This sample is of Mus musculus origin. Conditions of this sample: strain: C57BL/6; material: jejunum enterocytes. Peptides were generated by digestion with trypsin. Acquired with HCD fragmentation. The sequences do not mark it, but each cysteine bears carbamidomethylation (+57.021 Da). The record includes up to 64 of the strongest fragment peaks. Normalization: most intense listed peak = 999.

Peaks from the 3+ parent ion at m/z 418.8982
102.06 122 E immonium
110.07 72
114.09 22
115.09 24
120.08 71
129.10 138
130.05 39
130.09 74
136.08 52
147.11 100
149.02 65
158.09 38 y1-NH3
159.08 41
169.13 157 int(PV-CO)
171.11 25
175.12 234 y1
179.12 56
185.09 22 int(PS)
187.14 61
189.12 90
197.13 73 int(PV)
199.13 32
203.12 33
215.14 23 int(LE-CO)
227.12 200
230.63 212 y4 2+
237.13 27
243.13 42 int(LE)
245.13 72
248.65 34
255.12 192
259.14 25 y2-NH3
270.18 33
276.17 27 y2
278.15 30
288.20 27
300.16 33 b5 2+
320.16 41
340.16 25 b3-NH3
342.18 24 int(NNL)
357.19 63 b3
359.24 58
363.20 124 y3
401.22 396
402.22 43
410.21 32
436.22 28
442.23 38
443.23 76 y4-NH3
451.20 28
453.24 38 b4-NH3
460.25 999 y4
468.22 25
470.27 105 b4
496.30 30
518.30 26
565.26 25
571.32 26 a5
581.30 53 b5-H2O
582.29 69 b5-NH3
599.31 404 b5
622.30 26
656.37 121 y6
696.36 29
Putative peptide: KNNLEPVPSTR
Probability: 99%
Alternatives: none
PTMs: none | Molecular formula: C53H91N17O18 | Calculated mass: 1253.6728 Da | Intensity explained: 56% | Organism: Mus musculus | Observed mass: 1253.673 Da